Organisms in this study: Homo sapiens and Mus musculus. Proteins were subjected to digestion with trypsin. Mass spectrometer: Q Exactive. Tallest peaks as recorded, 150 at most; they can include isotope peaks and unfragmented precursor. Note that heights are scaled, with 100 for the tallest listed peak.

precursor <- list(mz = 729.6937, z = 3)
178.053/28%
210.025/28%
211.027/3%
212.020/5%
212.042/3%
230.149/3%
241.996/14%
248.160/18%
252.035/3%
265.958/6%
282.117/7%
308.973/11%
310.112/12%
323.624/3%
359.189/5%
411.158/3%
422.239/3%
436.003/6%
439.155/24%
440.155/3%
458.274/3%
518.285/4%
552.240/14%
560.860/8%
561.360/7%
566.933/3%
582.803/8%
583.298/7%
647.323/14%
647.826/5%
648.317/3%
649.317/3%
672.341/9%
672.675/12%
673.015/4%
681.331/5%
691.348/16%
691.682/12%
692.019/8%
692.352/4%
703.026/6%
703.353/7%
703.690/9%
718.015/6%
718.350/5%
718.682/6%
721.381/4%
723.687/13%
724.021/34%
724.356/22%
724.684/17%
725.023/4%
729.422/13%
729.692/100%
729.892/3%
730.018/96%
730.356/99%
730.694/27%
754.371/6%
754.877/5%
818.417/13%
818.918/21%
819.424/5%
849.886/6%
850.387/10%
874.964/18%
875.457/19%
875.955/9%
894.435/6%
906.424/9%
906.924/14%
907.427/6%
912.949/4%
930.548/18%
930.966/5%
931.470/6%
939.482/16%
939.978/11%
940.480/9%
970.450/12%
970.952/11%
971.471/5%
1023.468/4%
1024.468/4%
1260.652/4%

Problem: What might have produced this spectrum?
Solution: {"N(+0.98)GHEIKVDEERENFLQTK": "95%"}

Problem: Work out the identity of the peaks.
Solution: 230.149 y2-H2O; 248.160 y2; 282.117 a3; 310.112 b3; 359.189 y3-NH3; 411.158 a4; 439.155 b4; 440.155 b4 13C; 518.285 y8 2+; 552.240 b5; 582.803 y9 2+; 647.323 y10 2+; 647.826 y10 2+ 13C; 672.341 y16 3+; 672.675 y16 3+ 13C; 673.015 y16 3+ 13C2; 691.348 y17 3+; 691.682 y17 3+ 13C; 692.019 y17 3+ 13C2; 692.352 y17 3+ 13C3; 723.687 prec-H2O 3+; 724.021 prec-NH3 3+; 724.356 prec-NH3 3+ 13C; 724.684 prec-NH3 3+ 13C2; 725.023 prec-NH3 3+ 13C3; 729.692 prec 3+; 754.371 y12 2+; 754.877 y12 2+ 13C; 818.417 y13 2+; 818.918 y13 2+ 13C; 819.424 y13 2+ 13C2; 849.886 b14 2+; 850.387 b14 2+ 13C; 874.964 y14 2+; 894.435 b8; 906.424 b15 2+; 906.924 b15 2+ 13C; 907.427 b15 2+ 13C2; 930.966 y15-NH3 2+; 931.470 y15-NH3 2+ 13C; 939.482 y15 2+; 939.978 y15 2+ 13C; 940.480 y15 2+ 13C2; 970.450 b16 2+; 970.952 b16 2+ 13C; 1023.468 b9; 1024.468 b9 13C